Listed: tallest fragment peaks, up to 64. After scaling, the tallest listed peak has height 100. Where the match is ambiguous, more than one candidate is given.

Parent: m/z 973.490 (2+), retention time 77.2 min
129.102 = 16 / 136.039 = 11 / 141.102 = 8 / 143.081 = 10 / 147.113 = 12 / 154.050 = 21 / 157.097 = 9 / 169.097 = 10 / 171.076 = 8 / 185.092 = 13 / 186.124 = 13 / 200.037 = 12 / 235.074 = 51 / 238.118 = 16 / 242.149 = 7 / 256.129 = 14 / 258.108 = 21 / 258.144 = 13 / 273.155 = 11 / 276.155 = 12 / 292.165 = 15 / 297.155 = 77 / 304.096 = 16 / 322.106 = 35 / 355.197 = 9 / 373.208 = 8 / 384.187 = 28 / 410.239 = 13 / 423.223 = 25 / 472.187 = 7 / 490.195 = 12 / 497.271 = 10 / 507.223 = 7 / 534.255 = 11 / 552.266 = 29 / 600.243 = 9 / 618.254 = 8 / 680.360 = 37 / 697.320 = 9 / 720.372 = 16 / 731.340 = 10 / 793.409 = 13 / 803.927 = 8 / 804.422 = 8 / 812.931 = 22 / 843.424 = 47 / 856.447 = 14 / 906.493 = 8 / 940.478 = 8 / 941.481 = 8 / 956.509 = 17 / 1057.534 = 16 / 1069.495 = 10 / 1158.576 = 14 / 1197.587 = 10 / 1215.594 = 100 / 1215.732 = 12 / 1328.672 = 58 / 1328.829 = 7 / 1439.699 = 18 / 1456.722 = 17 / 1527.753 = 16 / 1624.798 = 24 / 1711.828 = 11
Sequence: SM[+15.9949]SPAQLGTTIYKEFEK (prob. 99%)
Modifications: oxidation on M2
Chemical formula: C86H136N20O29S
Monoisotopic mass: 1944.9503 Da
Intensity explained: 55%
Protein match: Succinate--CoA ligase [ADP/GDP-forming] subunit alpha, mitochondrial (SUCLG1, P53597)
Position in protein: 326-342
Fragment matches:
129.102 = 16 [y1-H2O] / 136.039 = 11 [n/a] / 141.102 = 8 [n/a] / 143.081 = 10 [n/a] / 147.113 = 12 [y1] / 154.050 = 21 [n/a] / 157.097 = 9 [n/a] / 169.097 = 10 [n/a] / 171.076 = 8 [b2-CH4SO] / 185.092 = 13 [n/a] / 186.124 = 13 [n/a] / 200.037 = 12 [n/a] / 235.074 = 51 [b2] / 238.118 = 16 [internal SPA-H2O] / 242.149 = 7 [n/a] / 256.129 = 14 [internal SPA] / 258.108 = 21 [b3-CH4SO] / 258.144 = 13 [y2-H2O] / 273.155 = 11 [n/a] / 276.155 = 12 [y2] / 292.165 = 15 [n/a] / 297.155 = 77 [internal PAQ] / 304.096 = 16 [b3-H2O] / 322.106 = 35 [b3] / 355.197 = 9 [n/a] / 373.208 = 8 [internal LGTT] / 384.187 = 28 [internal SPAQ] / 410.239 = 13 [internal PAQL] / 423.223 = 25 [y3] / 472.187 = 7 [b5-H2O] / 490.195 = 12 [b5] / 497.271 = 10 [n/a] / 507.223 = 7 [n/a] / 534.255 = 11 [y4-H2O] / 552.266 = 29 [y4] / 600.243 = 9 [b6-H2O] / 618.254 = 8 [b6] / 680.360 = 37 [y5] / 697.320 = 9 [n/a] / 720.372 = 16 [y12-NH3++] / 731.340 = 10 [b7] / 793.409 = 13 [n/a] / 803.927 = 8 [y14-H2O++] / 804.422 = 8 [y14-NH3++] / 812.931 = 22 [y14++] / 843.424 = 47 [y6] / 856.447 = 14 [y15++] / 906.493 = 8 [n/a] / 940.478 = 8 [n/a] / 941.481 = 8 [parent-CH4SO++] / 956.509 = 17 [y7] / 1057.534 = 16 [n/a] / 1069.495 = 10 [n/a] / 1158.576 = 14 [n/a] / 1197.587 = 10 [n/a] / 1215.594 = 100 [n/a] / 1215.732 = 12 [n/a] / 1328.672 = 58 [n/a] / 1328.829 = 7 [n/a] / 1439.699 = 18 [n/a] / 1456.722 = 17 [n/a] / 1527.753 = 16 [n/a] / 1624.798 = 24 [n/a] / 1711.828 = 11 [n/a]

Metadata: Organism: Homo sapiens. Conditions of this sample: clinical group: histologically normal; time: fetal; material: liver; extract: basic reversed-phase peptide fractionation; method: basic reversed-phase fractionation, LTQ Orbitrap Elite; fraction: 33. Acquired with HCD fragmentation.